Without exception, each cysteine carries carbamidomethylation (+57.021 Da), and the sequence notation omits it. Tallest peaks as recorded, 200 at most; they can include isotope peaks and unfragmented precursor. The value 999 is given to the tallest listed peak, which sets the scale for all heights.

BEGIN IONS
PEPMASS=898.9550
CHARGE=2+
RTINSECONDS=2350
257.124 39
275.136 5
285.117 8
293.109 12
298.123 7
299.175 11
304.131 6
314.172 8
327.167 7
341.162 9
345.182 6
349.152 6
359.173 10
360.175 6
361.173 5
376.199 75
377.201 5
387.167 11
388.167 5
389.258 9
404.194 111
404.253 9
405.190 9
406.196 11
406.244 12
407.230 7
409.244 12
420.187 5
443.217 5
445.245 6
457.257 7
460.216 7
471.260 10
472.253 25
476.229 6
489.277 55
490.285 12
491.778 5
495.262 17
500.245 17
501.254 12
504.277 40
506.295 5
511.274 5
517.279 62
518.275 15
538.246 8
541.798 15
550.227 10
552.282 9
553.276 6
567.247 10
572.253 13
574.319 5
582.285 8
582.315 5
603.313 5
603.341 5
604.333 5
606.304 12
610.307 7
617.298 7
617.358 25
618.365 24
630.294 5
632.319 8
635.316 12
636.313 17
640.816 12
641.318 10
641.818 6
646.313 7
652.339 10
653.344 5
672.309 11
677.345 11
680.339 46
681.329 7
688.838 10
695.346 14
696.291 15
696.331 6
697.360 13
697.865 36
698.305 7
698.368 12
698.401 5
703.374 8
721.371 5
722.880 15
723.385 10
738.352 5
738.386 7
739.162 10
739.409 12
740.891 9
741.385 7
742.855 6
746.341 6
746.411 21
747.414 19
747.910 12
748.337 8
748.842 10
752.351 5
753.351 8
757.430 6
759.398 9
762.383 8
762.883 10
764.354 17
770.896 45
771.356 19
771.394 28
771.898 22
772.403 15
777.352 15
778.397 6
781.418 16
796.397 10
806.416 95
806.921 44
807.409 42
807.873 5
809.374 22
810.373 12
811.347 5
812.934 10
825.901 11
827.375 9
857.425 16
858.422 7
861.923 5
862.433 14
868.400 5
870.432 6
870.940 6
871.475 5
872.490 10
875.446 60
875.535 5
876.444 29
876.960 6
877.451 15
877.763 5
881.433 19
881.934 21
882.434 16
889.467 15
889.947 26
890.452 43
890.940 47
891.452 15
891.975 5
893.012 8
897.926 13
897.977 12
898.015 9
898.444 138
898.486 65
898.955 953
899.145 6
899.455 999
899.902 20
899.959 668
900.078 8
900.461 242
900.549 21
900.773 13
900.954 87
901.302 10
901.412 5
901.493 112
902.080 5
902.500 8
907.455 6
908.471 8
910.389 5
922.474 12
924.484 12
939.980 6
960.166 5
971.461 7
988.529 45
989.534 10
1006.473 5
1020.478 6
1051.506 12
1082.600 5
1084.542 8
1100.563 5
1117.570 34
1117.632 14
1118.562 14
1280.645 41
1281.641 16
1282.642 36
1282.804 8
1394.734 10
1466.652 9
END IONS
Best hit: GQAFIYEIEELDKNK
How sure: almost certain, 99%
Mods: none; Molecular formula: C81H125N19O27; Calculated mass: 1795.8992 Da; Precursor neutral mass: 1795.895 Da
Labelled peaks: [(257.124, "b3"), (376.199, "a4"), (377.201, "a4 M+1"), (387.167, "b4-NH3"), (388.167, "b4-NH3 M+1"), (404.194, "b4"), (406.196, "int(IYE)"), (489.277, "a5"), (490.285, "a5 M+1"), (495.262, "int(AFIY)"), (500.245, "b5-NH3"), (501.254, "b5-NH3 M+1"), (504.277, "y4"), (517.279, "b5"), (617.358, "y5"), (632.319, "y10-NH3^2"), (640.816, "y10^2"), (641.318, "y10^2 M+1"), (641.818, "y10^2 M+2"), (652.339, "a6"), (653.344, "a6 M+1"), (680.339, "b6"), (688.838, "y11-NH3^2"), (697.360, "y11^2"), (746.411, "y6"), (747.414, "y6 M+1"), (762.383, "y12-NH3^2"), (762.883, "y12-NH3^2 M+1"), (770.896, "y12^2"), (771.394, "y12^2 M+1"), (771.898, "y12^2 M+2"), (772.403, "y12^2 M+3"), (806.416, "y13^2"), (806.921, "y13^2 M+1"), (809.374, "b7"), (810.373, "b7 M+1"), (825.901, "b14^2"), (857.425, "y7-H2O"), (858.422, "y7-H2O M+1"), (861.923, "y14-NH3^2"), (870.432, "y14^2"), (870.940, "y14^2 M+1"), (875.446, "y7"), (876.444, "y7 M+1"), (877.451, "y7 M+2"), (889.947, "precursor-H2O^2"), (890.452, "precursor-NH3^2"), (898.955, "precursor^2"), (899.455, "precursor^2 M+1"), (899.959, "precursor^2 M+2"), (900.461, "precursor^2 M+3"), (922.474, "b8"), (988.529, "y8"), (989.534, "y8 M+1"), (1051.506, "b9"), (1100.563, "y9-NH3"), (1117.570, "y9"), (1280.645, "y10"), (1281.641, "y10 M+1")]

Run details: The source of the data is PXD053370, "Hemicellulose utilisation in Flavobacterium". This sample is of Flavobacterium sp. F52 origin. The sample: strain: DSM2064 (UW101); material: whole cells; medium: minimal A medium with xyloglucan. Enzyme: trypsin. Measured on Orbitrap Fusion.